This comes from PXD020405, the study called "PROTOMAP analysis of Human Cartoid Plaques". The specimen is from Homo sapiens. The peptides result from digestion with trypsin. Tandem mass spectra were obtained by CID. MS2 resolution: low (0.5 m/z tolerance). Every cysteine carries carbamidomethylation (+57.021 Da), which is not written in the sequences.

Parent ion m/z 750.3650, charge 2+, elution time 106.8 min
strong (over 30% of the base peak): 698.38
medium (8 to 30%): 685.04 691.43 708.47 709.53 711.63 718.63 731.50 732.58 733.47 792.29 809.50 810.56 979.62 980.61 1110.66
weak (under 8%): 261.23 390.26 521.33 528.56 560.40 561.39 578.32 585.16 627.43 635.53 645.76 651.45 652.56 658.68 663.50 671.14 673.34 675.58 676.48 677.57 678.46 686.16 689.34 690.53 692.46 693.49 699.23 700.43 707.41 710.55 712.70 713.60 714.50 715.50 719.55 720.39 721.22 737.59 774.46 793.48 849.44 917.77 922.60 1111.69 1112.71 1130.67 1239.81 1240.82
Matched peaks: 261.23 b2; 390.26 b3; 521.33 b4; 560.40 b5-H2O; 578.32 b5; 651.45 y6; 652.56 y6 isotope; 663.50 a6; 673.34 b6-H2O; 685.04 b13++; 690.53 y7-H2O; 691.43 b6; 692.46 b6 isotope; 708.47 y7; 709.53 y7 isotope; 774.46 b7-H2O; 809.50 y8; 810.56 y8 isotope; 849.44 b8; 922.60 y9; 979.62 y10; 980.61 y10 isotope; 1110.66 y11; 1111.69 y11 isotope; 1239.81 y12; 1240.82 y12 isotope
Candidates, best first:
1) M[+15.9949]LEMGITGPEGHVL	0.99
Mods: oxidation on M1
Chemical formula: C64H106N16O21S2
Monoisotopic mass: 1498.7160 Da
Error: -0.4 ppm
Share of listed intensity explained: 43%
Bond coverage: 8 of 13
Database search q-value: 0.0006
Taxon: Homo sapiens
Neutral mass: 1498.715 Da
Termini: one end was not made by the enzyme
Order taken from the database: M1-L2, P9-V13